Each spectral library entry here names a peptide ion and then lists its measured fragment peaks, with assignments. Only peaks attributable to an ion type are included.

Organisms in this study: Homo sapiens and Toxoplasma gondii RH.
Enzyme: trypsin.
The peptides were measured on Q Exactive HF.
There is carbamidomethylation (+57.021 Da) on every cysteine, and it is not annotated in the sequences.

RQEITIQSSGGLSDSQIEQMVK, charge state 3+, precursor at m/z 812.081
129.10: 0.04 "y1-H2O"
147.11: 0.04 "y1"
527.29: 0.09 "b4"
610.34: 0.06 "b5-H2O"
628.34: 0.27 "b5"
634.32: 0.09 "y5"
713.43: 0.09 "a6"
741.43: 0.39 "b6"
747.41: 0.17 "y6"
869.49: 0.36 "b7"
938.50: 0.20 "b8-H2O"
962.49: 0.22 "y8"
1020.51: 0.09 "b19-H2O²⁺"
1077.53: 0.28 "y9"
1157.59: 0.88 "b11"
1164.56: 1.00 "y10"
Certainty: 0.99

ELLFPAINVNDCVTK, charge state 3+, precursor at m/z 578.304
120.08: 0.17 "imm. F"
129.10: 0.07 "y1-H2O"
147.11: 0.06 "y1"
215.14: 0.10 "a2"
225.12: 0.03 "b2-H2O"
243.13: 0.10 "b2"
245.13: 0.04 "y4-H2O²⁺"
248.16: 0.06 "y2"
282.18: 0.06 "int PAI"
316.17: 0.05 "int FPA"
338.21: 0.09 "b3-H2O"
347.23: 0.04 "y3"
356.22: 0.13 "b3"
358.21: 0.02 "int LFP"
361.16: 0.04 "int CVT"
396.22: 0.07 "int PAIN"
485.28: 0.08 "b4-H2O"
503.29: 0.12 "b4"
507.26: 0.23 "y4"
622.29: 0.23 "y5"
719.31: 0.15 "y6-NH3"
736.33: 1.00 "y6"
835.40: 0.29 "y7"
949.45: 0.83 "y8"
Certainty: 0.99